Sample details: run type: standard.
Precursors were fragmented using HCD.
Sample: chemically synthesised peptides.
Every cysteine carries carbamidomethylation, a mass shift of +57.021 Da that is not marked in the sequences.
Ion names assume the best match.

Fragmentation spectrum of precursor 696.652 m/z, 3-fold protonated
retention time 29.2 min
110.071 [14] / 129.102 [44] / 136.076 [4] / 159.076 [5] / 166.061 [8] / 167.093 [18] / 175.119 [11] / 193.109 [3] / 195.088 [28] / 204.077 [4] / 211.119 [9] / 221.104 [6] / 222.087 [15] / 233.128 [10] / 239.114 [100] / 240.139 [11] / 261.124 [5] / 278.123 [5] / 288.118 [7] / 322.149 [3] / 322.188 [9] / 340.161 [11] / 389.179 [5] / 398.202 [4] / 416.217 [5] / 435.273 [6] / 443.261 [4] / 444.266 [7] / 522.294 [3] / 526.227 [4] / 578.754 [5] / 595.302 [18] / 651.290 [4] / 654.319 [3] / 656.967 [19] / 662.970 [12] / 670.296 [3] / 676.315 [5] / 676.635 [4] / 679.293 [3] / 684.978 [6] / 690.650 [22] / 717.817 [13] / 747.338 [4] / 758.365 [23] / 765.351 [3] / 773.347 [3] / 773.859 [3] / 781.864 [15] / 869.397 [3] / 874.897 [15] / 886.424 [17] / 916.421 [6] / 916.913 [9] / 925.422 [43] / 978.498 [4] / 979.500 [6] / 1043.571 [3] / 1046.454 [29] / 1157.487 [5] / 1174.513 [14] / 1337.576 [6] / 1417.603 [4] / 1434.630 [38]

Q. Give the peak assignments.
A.
H immonium	110.071
Y immonium	136.076
int(TG)	159.076
y1	175.119
a2	211.119
b2-18	221.104
int(PY-28)	233.128
b2	239.114
int(PY)	261.124
int(TGE)	288.118
b3-18	322.149
y2	322.188
b3	340.161
int(PYQ)	389.179
int(TGEK)	416.217
y3	435.273
b5	526.227
y4	595.302
b6	654.319
y15^3	662.970
precursor-18^3	690.650
y10^2	717.817
y5	758.365
y11-17^2	773.347
y11^2	781.864
y6-17	869.397
y13^2	874.897
y6	886.424
y14-18^2	916.421
y14-17^2	916.913
y14^2	925.422
y7	1046.454
y8-17	1157.487
y8	1174.513
y9	1337.576
y10-17	1417.603
y10	1434.630

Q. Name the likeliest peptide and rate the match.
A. THTGEKPYQCQYCIFR
Match confidence: confident, 99%